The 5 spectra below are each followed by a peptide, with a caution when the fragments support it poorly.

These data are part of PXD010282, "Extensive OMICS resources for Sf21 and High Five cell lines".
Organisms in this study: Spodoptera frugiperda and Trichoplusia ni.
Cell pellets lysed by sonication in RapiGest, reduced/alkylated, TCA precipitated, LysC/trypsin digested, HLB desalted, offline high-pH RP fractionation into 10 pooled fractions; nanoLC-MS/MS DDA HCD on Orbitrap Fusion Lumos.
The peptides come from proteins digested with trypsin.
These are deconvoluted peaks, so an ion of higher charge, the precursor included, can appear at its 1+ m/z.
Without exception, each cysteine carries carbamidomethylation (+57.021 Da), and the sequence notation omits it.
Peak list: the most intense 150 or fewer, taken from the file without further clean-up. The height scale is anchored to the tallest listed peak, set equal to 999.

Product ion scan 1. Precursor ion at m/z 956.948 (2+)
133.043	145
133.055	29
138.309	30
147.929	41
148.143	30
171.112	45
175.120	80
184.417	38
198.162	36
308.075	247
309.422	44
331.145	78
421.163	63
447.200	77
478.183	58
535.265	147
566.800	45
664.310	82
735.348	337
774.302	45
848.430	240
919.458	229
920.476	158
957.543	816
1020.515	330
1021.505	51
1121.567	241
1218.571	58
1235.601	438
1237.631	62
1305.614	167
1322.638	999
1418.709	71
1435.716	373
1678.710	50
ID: AVCM[Oxidation]LSNTTAIAEAW[Oxidation]SR
Est. probability: 0.70
Precursor neutral mass: 1911.881 Da
Assigned peaks:
* 133.043 = imm C(cam)
* 171.112 = b2
* 175.120 = y1
* 308.075 = internal CM[Oxidation]
* 331.145 = b3
* 447.200 = y3-NH3
* 478.183 = b4
* 535.265 = y4
* 664.310 = y5
* 735.348 = y6
* 848.430 = y7
* 919.458 = y8
* 1020.515 = y9
* 1121.567 = y10
* 1218.571 = y11-NH3
* 1235.601 = y11
* 1305.614 = y12-NH3
* 1322.638 = y12
* 1418.709 = y13-NH3
* 1435.716 = y13

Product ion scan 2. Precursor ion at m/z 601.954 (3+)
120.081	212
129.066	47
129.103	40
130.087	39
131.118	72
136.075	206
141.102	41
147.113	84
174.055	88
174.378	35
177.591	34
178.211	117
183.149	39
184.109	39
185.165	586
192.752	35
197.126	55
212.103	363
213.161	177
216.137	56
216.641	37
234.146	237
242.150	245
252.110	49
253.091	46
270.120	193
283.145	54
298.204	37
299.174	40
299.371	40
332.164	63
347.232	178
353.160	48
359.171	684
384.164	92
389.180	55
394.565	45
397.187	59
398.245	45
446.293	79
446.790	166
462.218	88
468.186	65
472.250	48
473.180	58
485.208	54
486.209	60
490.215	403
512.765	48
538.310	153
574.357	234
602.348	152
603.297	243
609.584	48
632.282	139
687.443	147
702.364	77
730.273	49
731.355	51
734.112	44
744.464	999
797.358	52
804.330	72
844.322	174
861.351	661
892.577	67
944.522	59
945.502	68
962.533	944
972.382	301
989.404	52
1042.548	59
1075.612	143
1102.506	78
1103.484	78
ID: VIPNFMLQGGDFTNHN
Est. probability: 0.99
Precursor neutral mass: 1802.840 Da
Residues whose order the peaks leave open: V1-I2, P3-M6, G10-D11, H15-N16
Assigned peaks:
* 120.081 = imm F
* 185.165 = a2
* 213.161 = b2
* 252.110 = y2-H2O
* 253.091 = y2-NH3
* 270.120 = y2
* 299.174 = internal LQG
* 353.160 = internal TNH
* 359.171 = internal PNF
* 384.164 = y3
* 468.186 = y4-NH3
* 485.208 = y4
* 486.209 = y9-H2O^2
* 490.215 = internal PNFM
* 603.297 = internal PNFML
* 632.282 = y5
* 702.364 = b6
* 730.273 = y6-NH3
* 731.355 = internal PNFMLQ
* 804.330 = y7
* 844.322 = y8-NH3
* 861.351 = y8
* 972.382 = y9-NH3
* 989.404 = y9
* 1102.506 = y10

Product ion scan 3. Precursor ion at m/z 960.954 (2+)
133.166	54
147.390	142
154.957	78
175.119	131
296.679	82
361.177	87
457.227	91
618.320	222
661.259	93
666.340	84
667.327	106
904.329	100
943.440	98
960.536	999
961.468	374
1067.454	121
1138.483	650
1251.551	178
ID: VSPDGTLLASCSN[Deamidated]DQTVR
Est. probability: 0.85
Precursor neutral mass: 1919.893 Da
Residues whose order the peaks leave open: V1-L7, S10-N13, D14-V17
Assigned peaks:
* 175.119 = y1
* 618.320 = y5
* 1067.454 = y9
* 1138.483 = y10
* 1251.551 = y11

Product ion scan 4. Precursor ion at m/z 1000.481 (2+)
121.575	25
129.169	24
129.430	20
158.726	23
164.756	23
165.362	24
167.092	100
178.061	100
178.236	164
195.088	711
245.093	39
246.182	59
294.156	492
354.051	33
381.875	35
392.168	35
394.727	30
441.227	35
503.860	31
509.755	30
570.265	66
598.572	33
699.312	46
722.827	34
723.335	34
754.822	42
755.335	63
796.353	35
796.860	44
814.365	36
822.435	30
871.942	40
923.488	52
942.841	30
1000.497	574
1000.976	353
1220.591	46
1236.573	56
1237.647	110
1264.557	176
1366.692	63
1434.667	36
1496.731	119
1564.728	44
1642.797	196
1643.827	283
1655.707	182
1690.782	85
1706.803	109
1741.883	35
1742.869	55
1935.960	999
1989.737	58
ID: GHVFEESQVAGTPM[Oxidation]FVVK + a sodium ion in place of a proton (+21.982 Da) (site open)
Est. probability: 0.40
Precursor neutral mass: 1998.947 Da
Assigned peaks:
* 167.092 = a2
* 195.088 = b2
* 246.182 = y2
* 294.156 = b3
* 441.227 = b4
* 570.265 = b5
* 754.822 = b14^2
* 1264.557 = b12
* 1366.692 = y13-CH4SO
* 1655.707 = b15
* 1690.782 = b16-CH4SO
* 1706.803 = y15
* 1741.883 = y16-CH4SO

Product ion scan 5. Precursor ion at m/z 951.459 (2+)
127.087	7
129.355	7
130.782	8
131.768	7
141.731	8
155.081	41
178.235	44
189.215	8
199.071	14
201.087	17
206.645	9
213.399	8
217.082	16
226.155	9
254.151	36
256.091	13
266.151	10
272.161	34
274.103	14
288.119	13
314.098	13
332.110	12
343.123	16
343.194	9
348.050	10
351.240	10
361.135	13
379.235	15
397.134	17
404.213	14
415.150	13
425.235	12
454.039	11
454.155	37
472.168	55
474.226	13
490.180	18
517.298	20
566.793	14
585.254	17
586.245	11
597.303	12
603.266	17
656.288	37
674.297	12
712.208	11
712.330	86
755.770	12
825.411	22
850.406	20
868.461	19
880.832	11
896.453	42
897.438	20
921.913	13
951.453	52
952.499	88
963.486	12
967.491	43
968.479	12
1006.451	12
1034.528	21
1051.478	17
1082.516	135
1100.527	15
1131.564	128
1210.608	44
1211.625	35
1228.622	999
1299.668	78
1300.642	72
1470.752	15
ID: ESDTGLAPPALW[Dioxidation]DLAADK
Est. probability: 0.85
Precursor neutral mass: 1900.903 Da
Residues whose order the peaks leave open: E1-S2, T4-G5, W12-D13, A15-K18
Assigned peaks:
* 199.071 = b2-H2O
* 217.082 = b2
* 254.151 = internal TGL-H2O
* 256.091 = internal DTG-H2O
* 266.151 = internal APP
* 272.161 = internal TGL
* 274.103 = internal DTG
* 314.098 = b3-H2O
* 332.110 = b3
* 361.135 = internal SDTG
* 379.235 = internal LAPP
* 404.213 = y4
* 415.150 = b4-H2O
* 472.168 = b5-H2O
* 490.180 = b5
* 517.298 = y5
* 585.254 = b6-H2O
* 597.303 = internal PPALW[Dioxidation]
* 603.266 = b6
* 656.288 = b7-H2O
* 674.297 = b7
* 712.330 = internal PPALW[Dioxidation]D
* 850.406 = y7
* 963.486 = y8
* 1034.528 = y9
* 1131.564 = y10
* 1210.608 = y11-H2O
* 1228.622 = y11
* 1299.668 = y12